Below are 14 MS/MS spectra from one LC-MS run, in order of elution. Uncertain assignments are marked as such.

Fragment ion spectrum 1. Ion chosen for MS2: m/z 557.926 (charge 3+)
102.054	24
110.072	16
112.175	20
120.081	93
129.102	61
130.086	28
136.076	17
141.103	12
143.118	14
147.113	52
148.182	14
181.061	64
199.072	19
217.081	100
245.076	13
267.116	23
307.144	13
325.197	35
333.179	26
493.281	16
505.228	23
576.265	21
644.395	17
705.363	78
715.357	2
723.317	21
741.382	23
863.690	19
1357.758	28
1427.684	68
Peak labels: 147.113 is y1 +K, 333.179 is y3 +GE, 505.228 is y5 +GN[Deamidated], 576.265 is y6 +A, 723.317 is y7 +F, 1427.684 is y14, 245.076 is b2 +DE, 129.102 is y1-H2O, 130.086 is y1-NH3, 217.081 is a2, 325.197 is int. PAR, 102.054 is imm(E), 120.081 is imm(F)
Proposed sequence: DEPARPAPDFAGN[Deamidated]GEK
Confidence in the match: 90%
Modified residues: deamidation on N13
Chemical formula: C71H106N20O27

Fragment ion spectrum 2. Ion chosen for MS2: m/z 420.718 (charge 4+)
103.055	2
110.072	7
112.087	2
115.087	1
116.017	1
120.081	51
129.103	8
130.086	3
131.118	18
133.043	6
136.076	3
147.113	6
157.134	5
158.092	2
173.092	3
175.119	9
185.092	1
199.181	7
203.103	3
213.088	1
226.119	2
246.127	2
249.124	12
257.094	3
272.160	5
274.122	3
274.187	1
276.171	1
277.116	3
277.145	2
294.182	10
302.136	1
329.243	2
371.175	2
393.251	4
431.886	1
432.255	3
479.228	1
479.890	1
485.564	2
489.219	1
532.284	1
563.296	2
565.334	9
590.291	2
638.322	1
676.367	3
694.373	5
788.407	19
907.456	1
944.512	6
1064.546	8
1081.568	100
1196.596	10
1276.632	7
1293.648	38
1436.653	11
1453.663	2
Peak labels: 175.119 is y1 +R, 274.187 is y2 +V, 432.255 is y4 +GT, 563.296 is y5 +M, 788.407 is y7 +PQ, 944.512 is y8 +R, 1081.568 is y9 +H, 1196.596 is y10 +D, 1293.648 is y11 +P, 431.886 is y11+++, 1453.663 is y12 +C[Carbamidomethyl], 158.092 is y1-NH3, 1064.546 is y9-NH3, 532.284 is y9-H2O++, 590.291 is y10-NH3++, 1276.632 is y11-NH3, 638.322 is y11-H2O++, 1436.653 is y12-NH3, 199.181 is a2, 185.092 is int. PD-CO, 213.088 is int. PD, 226.119 is int. PQ, 246.127 is int. LC[Carbamidomethyl]-CO, 274.122 is int. LC[Carbamidomethyl], 371.175 is int. LC[Carbamidomethyl]P, 110.072 is imm(H), 112.087 is imm(R-NH3), 133.043 is imm(C(cam))
Proposed sequence: ILC[Carbamidomethyl]PDHRPQMGTVR
Confidence in the match: 99%
Modified residues: carbamidomethylation on C3
Chemical formula: C70H118N24O20S2

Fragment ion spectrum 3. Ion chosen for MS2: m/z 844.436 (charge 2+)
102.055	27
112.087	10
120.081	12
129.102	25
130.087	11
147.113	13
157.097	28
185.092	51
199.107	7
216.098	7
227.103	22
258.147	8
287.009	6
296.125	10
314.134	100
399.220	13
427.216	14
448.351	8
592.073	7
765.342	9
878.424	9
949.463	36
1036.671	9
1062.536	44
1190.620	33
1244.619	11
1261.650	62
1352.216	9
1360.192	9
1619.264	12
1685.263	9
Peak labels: 147.113 is y1 +K, 765.342 is y7, 878.424 is y8 +I, 949.463 is y9 +A, 1062.536 is y10 +L, 1190.620 is y11 +Q, 1261.650 is y12 +A, 185.092 is b2 +SP, 314.134 is b3 +E, 427.216 is b4 +I, 129.102 is y1-H2O, 130.087 is y1-NH3, 1244.619 is y12-NH3, 296.125 is b3-H2O, 157.097 is a2, 399.220 is a4, 199.107 is int. PE-CO, 227.103 is int. PE, 102.055 is imm(E)
Proposed sequence: SPEIAQLAIQGPNAEK and a sodium ion in place of a proton (+21.982 Da), position not fixed by the fragments
Confidence in the match: 90%

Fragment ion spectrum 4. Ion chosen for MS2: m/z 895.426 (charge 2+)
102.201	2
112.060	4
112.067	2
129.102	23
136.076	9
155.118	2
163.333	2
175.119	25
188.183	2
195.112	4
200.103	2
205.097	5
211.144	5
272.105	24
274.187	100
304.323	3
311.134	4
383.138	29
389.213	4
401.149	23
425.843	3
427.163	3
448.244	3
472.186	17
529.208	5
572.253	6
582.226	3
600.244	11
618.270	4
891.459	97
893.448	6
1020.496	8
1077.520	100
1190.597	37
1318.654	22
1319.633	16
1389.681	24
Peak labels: 175.119 is y1 +R, 274.187 is y2 +V, 389.213 is y3 +D, 891.459 is y7, 1020.496 is y8 +E, 1077.520 is y9 +G, 1190.597 is y10 +L, 1318.654 is y12 +GA, 272.105 is b2 +C[Pyro-carbamidomethyl]K, 401.149 is b3 +E, 472.186 is b4 +A, 529.208 is b5 +G, 600.244 is b6 +A, 383.138 is b3-H2O, 582.226 is b6-H2O, 572.253 is a6, 200.103 is int. AGA, 211.144 is int. PL, 136.076 is imm(Y)
Proposed sequence: C[Pyro-carbamidomethyl]KEAGALGEPLYEDVR
Confidence in the match: 75%
Also possible: anything else (25%)

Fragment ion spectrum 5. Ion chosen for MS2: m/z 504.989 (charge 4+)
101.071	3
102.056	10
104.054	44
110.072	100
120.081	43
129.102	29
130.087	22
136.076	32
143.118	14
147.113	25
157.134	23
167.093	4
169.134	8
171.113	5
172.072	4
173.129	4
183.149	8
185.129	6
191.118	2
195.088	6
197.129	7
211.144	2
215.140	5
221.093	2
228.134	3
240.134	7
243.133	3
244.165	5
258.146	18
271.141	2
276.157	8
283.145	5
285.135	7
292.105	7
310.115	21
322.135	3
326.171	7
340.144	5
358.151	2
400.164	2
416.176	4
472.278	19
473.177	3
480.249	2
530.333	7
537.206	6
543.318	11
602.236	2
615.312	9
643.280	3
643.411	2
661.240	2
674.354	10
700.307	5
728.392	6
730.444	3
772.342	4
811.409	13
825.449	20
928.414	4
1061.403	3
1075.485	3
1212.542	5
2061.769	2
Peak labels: 147.113 is y1 +K, 276.157 is y2 +E, 472.278 is y4 +PV, 543.318 is y5 +A, 674.354 is y6 +M, 811.409 is y7 +H, 271.141 is y7+++, 661.240 is b6, 416.176 is b8++ +LG, 129.102 is y1-H2O, 130.087 is y1-NH3, 258.146 is y2-H2O, 143.118 is int. GL-CO, 167.093 is int. GH-CO, 169.134 is int. PV-CO, 171.113 is int. GL, 195.088 is int. GH, 197.129 is int. PV, 221.093 is int. YG, 228.134 is int. GLG, 285.135 is int. FH, 310.115 is int. N[Deamidated]GH, 326.171 is int. PVE, 340.144 is int. HMA, 358.151 is int. GHY, 400.164 is int. DFH, 473.177 is int. N[Deamidated]GHY, 102.056 is imm(E), 104.054 is imm(M), 110.072 is imm(H), 120.081 is imm(F), 136.076 is imm(Y)
Proposed sequence: MN[Deamidated]GHYGLGIDFHMAPVEK
Confidence in the match: 85%
Also possible: anything else (15%)
Modified residues: deamidation on N2
Chemical formula: C90H133N23O26S2

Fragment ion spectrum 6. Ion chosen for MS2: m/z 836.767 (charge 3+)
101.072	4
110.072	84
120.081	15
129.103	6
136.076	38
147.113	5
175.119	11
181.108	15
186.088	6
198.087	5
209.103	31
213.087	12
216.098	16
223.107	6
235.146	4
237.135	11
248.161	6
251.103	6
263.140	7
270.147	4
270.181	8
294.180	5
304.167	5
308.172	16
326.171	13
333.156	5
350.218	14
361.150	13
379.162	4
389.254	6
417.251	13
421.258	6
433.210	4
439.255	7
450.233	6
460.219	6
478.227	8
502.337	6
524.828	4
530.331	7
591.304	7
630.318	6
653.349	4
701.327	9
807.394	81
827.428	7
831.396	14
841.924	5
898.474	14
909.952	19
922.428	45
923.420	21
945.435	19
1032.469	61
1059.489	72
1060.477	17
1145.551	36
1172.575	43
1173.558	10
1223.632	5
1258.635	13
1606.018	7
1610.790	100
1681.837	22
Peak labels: 175.119 is y1 +R, 807.394 is y8, 922.428 is y9 +N[Deamidated], 1059.489 is y10 +H, 1172.575 is y11 +L, 1610.790 is y15, 1681.837 is y16 +A, 909.952 is y17++ +H, 216.098 is b3 +GAS, 379.162 is b4 +Y, 478.227 is b5 +V, 591.304 is b6 +L, 827.428 is b8 +VH, 898.474 is b9 +A, 1223.632 is b12 +PDL, 198.087 is b3-H2O, 361.150 is b4-H2O, 460.219 is b5-H2O, 101.072 is a2, 450.233 is a5, 181.108 is int. HA-CO, 209.103 is int. HA, 213.087 is int. PD, 223.107 is int. SY-CO, 237.135 is int. VH, 251.103 is int. SY, 263.140 is int. YV, 308.172 is int. VHA, 326.171 is int. PDL, 350.218 is int. LVH, 439.255 is int. PDLL, 110.072 is imm(H), 136.076 is imm(Y)
Proposed sequence: GASYVLVHAPDLLLHN[Deamidated]GSTQTGTR
Confidence in the match: 99%
Modified residues: deamidation on N16
Chemical formula: C109H174N32O36

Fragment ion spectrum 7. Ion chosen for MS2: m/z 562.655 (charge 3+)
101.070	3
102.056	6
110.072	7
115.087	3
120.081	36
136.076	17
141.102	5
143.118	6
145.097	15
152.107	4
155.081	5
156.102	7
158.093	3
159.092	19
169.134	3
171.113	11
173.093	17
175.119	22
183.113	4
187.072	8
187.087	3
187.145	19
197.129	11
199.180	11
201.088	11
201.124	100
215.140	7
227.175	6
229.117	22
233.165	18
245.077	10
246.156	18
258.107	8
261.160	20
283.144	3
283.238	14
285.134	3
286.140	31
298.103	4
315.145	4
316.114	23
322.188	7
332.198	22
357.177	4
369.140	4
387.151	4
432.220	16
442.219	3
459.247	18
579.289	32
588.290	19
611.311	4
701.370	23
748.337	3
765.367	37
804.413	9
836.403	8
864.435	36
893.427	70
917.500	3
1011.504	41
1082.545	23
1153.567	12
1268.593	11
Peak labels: -
Proposed sequence: none found

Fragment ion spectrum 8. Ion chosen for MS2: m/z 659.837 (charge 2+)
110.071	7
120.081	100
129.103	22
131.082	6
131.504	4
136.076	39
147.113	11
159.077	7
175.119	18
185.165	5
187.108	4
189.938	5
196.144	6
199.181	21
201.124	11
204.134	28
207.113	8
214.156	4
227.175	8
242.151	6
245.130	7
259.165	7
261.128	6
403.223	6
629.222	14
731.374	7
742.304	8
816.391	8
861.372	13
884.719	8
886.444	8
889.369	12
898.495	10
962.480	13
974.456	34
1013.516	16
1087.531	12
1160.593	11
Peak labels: 147.113 is y1 +K, 204.134 is y2 +G, 898.495 is y8, 1013.516 is y9 +D, 1160.593 is y10 +F, 159.077 is b2 +TG, 629.222 is b6, 742.304 is b7 +I, 889.369 is b8 +F, 129.103 is y1-H2O, 187.108 is y2-NH3, 131.082 is a2, 861.372 is a8, 199.181 is int. II-CO, 227.175 is int. II, 120.081 is imm(F)
Proposed sequence: TGFDADIFIIGK, carrying a sodium ion in place of a proton (+21.982 Da) at an undetermined site
Confidence in the match: 90%

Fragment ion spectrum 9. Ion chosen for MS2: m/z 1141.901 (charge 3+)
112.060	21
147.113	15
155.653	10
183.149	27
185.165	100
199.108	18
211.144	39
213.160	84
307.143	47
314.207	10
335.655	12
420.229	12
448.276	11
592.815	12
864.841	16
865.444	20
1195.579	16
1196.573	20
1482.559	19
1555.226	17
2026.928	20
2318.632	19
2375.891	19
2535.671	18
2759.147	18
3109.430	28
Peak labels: 147.113 is y1 +K, 307.143 is y2 +C[Carbamidomethyl], 420.229 is y3 +L, 1195.579 is y10, 213.160 is b2 +IV, 314.207 is b3 +T, 185.165 is a2, 183.149 is int. PL-CO, 199.108 is int. TP, 211.144 is int. PL, 1196.573 is y10 13C
Proposed sequence: IVTPLYSSEGVHIGSVEC[Carbamidomethyl]GGAINTDFINALC[Carbamidomethyl]K selected as M+2
Confidence in the match: 45%
Also possible: IVTPLYSSEGVHIGSVEC[Carbamidomethyl]GGAIN[Deamidated]TDFINALC[Carbamidomethyl]K selected as M+1 (5%); IVTPLYSSEGVHIGSVEC[Carbamidomethyl]GGAINTDFIN[Deamidated]ALC[Carbamidomethyl]K selected as M+1 (5%); anything else (45%)
The extra dalton could be deamidation or an isotope peak.

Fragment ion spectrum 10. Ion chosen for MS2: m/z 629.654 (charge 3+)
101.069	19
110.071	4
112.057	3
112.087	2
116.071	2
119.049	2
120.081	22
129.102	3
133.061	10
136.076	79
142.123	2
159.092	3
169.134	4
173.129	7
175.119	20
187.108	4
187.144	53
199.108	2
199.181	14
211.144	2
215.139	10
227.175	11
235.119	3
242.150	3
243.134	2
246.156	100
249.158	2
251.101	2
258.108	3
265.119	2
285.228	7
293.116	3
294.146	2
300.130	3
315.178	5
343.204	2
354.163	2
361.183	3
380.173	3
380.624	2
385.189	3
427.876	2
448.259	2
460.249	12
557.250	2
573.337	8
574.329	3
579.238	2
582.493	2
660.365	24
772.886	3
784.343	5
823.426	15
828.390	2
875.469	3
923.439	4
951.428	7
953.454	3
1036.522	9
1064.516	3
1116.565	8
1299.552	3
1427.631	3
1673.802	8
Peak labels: 175.119 is y1 +R, 246.156 is y2 +A, 361.183 is y3 +D, 460.249 is y4 +V, 573.337 is y5 +I, 660.365 is y6 +S, 823.426 is y7 +Y, 772.886 is y14++, 215.139 is b2 +TL, 343.204 is b3 +Q, 951.428 is b9, 1064.516 is b10 +L, 828.390 is y15-NH3++, 187.144 is a2, 923.439 is a9, 1036.522 is a10, 242.150 is int. LQ, 251.101 is int. YS, 112.087 is imm(R-NH3), 136.076 is imm(Y)
Proposed sequence: TLQELADTGLYSIVDAR + a sodium ion in place of a proton (+21.982 Da) (site open)
Confidence in the match: 90%

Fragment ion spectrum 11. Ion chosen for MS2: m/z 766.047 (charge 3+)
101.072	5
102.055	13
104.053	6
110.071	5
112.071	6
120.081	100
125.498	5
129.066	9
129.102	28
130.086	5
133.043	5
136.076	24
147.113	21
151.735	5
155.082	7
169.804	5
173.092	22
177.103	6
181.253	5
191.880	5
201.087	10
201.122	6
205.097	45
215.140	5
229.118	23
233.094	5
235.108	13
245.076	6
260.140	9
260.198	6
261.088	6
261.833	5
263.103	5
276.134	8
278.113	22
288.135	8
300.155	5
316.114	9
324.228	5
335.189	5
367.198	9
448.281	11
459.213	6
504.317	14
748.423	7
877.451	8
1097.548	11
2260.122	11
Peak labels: 147.113 is y1 +K, 335.189 is y3 +TS, 448.281 is y4 +I, 748.423 is y7 +DGK, 877.451 is y8 +E, 205.097 is b2 +FG, 276.134 is b3 +A, 129.102 is y1-H2O, 130.086 is y1-NH3, 177.103 is a2, 300.155 is int. DLA, 316.114 is int. AED, 102.055 is imm(E), 120.081 is imm(F), 133.043 is imm(C(cam))
Proposed sequence: FGAEDLADLVNC[Carbamidomethyl]LEDGKITSK selected as M+1
Confidence in the match: 90%
Modified residues: carbamidomethylation on C12
Chemical formula: C98H159N25O36S

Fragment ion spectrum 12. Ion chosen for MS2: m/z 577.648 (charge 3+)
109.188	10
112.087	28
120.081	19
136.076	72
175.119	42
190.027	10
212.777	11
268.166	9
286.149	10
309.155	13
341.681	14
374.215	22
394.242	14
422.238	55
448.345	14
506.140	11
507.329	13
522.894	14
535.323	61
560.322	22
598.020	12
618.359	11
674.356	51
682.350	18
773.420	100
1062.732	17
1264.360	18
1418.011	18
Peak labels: 175.119 is y1 +R, 374.215 is y3 +AQ, 560.322 is y5 +SV, 674.356 is y6 +N, 773.420 is y7 +V, 309.155 is b4, 422.238 is b5 +L, 535.323 is b6 +I, 682.350 is b7 +M[Oxidation], 286.149 is y2-NH3, 618.359 is b7-CH4SO, 394.242 is a5, 507.329 is a6, 268.166 is int. PGL, 112.087 is imm(R-NH3), 136.076 is imm(Y)
Proposed sequence: PGPGLIM[Oxidation]YIVNSVAQR
Confidence in the match: 99%
Modified residues: oxidation on M7
Chemical formula: C77H127N21O22S

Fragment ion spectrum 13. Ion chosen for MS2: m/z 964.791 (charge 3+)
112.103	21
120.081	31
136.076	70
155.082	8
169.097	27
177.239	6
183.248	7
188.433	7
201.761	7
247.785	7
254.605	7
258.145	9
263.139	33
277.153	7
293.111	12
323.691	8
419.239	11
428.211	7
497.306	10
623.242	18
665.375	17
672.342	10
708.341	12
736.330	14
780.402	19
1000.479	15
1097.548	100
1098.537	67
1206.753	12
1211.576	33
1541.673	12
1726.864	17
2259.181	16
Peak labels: 263.139 is y2 +PF, 419.239 is y3 +R, 665.375 is y5 +VF, 780.402 is y6 +D, 1000.479 is y8 +GY, 1097.548 is y9 +P, 1211.576 is y10 +N, 623.242 is b6, 736.330 is b7 +I, 708.341 is a7, 155.082 is int. PG, 169.097 is int. PA, 258.145 is int. AVS, 277.153 is int. LY, 293.111 is int. YE, 120.081 is imm(F), 136.076 is imm(Y)
Proposed sequence: AAFEM[Oxidation]GIPAVSGLYEENPGYDVFRPF
Confidence in the match: 90%
Modified residues: oxidation on M5
Chemical formula: C134H190N30O40S

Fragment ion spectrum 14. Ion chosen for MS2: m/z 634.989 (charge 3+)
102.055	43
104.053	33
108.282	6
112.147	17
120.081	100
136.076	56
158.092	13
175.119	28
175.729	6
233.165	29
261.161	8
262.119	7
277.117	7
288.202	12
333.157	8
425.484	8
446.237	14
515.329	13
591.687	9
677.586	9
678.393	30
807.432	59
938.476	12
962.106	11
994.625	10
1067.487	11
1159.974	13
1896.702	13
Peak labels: 175.119 is y1 +R, 288.202 is y2 +L, 515.329 is y4 +NI, 678.393 is y5 +Y, 807.432 is y6 +E, 938.476 is y7 +M, 261.161 is b2 +LF, 446.237 is b4 +NA, 158.092 is y1-NH3, 233.165 is a2, 262.119 is int. FN, 277.117 is int. FE, 333.157 is int. FNA, 102.055 is imm(E), 104.053 is imm(M), 120.081 is imm(F), 136.076 is imm(Y)
Proposed sequence: LFNALFEEMEYNILR selected as M+1
Confidence in the match: 99%
Modified residues: none
Chemical formula: C88H132N20O25S

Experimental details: Experimental condition: organism: Treponema pedis; material: cell pellet. Protease for the digest: trypsin. The instrument was Q Exactive.